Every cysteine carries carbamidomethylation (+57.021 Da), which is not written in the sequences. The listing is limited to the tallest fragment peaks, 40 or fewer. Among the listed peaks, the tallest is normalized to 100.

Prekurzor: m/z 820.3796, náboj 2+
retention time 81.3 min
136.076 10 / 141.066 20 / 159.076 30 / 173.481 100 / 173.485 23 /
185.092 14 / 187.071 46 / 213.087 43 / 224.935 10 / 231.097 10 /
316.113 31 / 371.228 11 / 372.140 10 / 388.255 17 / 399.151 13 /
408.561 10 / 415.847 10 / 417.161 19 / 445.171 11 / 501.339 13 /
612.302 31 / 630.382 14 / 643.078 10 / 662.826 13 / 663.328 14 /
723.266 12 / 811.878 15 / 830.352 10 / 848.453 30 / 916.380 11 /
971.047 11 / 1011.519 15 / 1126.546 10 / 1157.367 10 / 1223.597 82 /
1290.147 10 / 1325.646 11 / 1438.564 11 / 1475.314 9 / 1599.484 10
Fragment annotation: 136.076: immonium Y | 159.076: a2 | 185.092: PD-28 internal | 187.071: b2 | 213.087: PD internal | 231.097: ET internal | 316.113: b3 | 371.228: y3-17 | 388.255: y3 | 399.151: b4-18 | 417.161: b4 | 501.339: y4 | 612.302: y10(2+) | 630.382: y5 | 662.826: y11(2+) | 663.328: y11(2+) 13C | 723.266: PDYSME internal | 848.453: y7 | 1011.519: y8 | 1126.546: y9 | 1223.597: y10
Putative IDs:
1. GEETPDYSMEIQLK 0.99
PTMs: none
Calculated mass: 1638.7447 Da
Mass error: -0.0 ppm
Intensity explained: 61%
Cleavages seen: 9 of 13
Organism: Chlamydomonas reinhardtii
Measured neutral mass: 1638.745 Da

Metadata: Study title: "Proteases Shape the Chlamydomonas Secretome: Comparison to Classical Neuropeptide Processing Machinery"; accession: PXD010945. Sample origin: Chlamydomonas reinhardtii. Experimental condition: material: soluble secretome of mating gametes; extract: SDS-PAGE gel slice, tryptic digest. Enzyme used for proteolysis: trypsin. Run on Orbitrap Fusion, fragmented with HCD.